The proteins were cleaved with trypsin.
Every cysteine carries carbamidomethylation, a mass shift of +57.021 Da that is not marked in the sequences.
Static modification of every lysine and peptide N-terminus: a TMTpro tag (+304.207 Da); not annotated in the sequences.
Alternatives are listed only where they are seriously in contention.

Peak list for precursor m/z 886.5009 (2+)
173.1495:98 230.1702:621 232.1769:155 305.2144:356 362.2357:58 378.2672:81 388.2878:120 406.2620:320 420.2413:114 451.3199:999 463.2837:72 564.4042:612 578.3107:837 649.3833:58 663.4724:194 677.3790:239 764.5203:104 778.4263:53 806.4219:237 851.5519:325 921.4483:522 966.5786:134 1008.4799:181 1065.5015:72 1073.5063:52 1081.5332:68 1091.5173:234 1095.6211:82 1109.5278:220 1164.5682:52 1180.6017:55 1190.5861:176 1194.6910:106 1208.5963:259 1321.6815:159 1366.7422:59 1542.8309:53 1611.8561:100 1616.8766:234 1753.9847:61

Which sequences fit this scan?
TGDVEDSTVLK
Estimated confidence: very high

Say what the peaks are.
305.2144 tag ion | 378.2672 a1 | 406.2620 b1 | 451.3199 y1 | 463.2837 b2 | 564.4042 y2 | 578.3107 b3 | 649.3833 a4 | 663.4724 y3 | 677.3790 b4 | 764.5203 y4 | 778.4263 a5 | 806.4219 b5 | 851.5519 y5 | 921.4483 b6 | 966.5786 y6 | 1008.4799 b7 | 1081.5332 a8 | 1091.5173 b8-H2O | 1095.6211 y7 | 1109.5278 b8 | 1180.6017 a9 | 1190.5861 b9-H2O | 1194.6910 y8 | 1208.5963 b9 | 1321.6815 b10 | 1366.7422 y10